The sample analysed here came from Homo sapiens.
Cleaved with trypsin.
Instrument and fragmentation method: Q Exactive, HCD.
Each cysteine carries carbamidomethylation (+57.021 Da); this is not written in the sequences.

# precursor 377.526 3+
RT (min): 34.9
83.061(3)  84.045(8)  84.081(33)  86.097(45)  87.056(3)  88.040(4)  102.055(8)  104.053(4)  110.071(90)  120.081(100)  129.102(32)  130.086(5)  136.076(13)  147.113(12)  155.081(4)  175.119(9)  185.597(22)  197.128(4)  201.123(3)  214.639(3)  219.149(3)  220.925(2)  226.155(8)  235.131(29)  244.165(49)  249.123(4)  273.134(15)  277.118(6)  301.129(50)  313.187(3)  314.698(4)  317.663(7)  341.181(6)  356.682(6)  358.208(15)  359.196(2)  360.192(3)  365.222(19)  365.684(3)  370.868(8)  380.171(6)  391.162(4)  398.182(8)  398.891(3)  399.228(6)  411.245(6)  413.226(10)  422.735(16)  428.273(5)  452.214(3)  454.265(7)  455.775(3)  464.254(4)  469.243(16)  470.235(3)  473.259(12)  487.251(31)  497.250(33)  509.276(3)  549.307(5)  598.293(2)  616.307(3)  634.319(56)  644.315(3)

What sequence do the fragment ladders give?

The precursor ion (m/z 377.526, charge 3+) has a neutral mass of 1129.556 Da.

y ladder, starting at 19.018 for water plus a proton, read from the C-terminus:
y1 147.113: +128.095 = K
y2 244.165: +97.052 = P
y3 358.208: +114.043 = N
y4 487.251: +129.043 = E
y5 634.319: +147.068 = F
Last y -> MH+ (whole peptide): 496.24 = an unread stretch

b series, N-terminal end first, starting from the mass of a proton (1.007):
b2 301.129: +300.122 = a gap that fits H + Y, or N + W (order open)
b3 398.182: +97.053 = P
b4 497.250: +99.068 = V
b5 644.315: +147.065 = F

These steps get as far as <gap 300.122>PVFENPK, leaving the gaps open.

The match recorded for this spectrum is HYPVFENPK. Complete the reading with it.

HY accounts for the 300.122 gap (calc. 300.122).
Peptide mass: 1129.556 Da (calculated).

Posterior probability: 0.99
Identified fragments: y1 (147.113), y2 (244.165), y3 (358.208), y4 (487.251), y5 (634.319), y5^2 (317.663), b2 (301.129), b3 (398.182), b4 (497.250), b5 (644.315), y1-H2O (129.102), y1-NH3 (130.086), y2-H2O (226.155), y3-NH3 (341.181), y4-H2O (469.243), y5-H2O (616.307), b3-H2O (380.171), a2 (273.134), int PV (197.128), int FE-CO (249.123), int FE (277.118), int YPV (360.192), int FEN (391.162), imm E-H2O (84.045), imm K-NH3 (84.081), imm N (87.056), imm E (102.055), imm H (110.071), imm F (120.081), imm Y (136.076)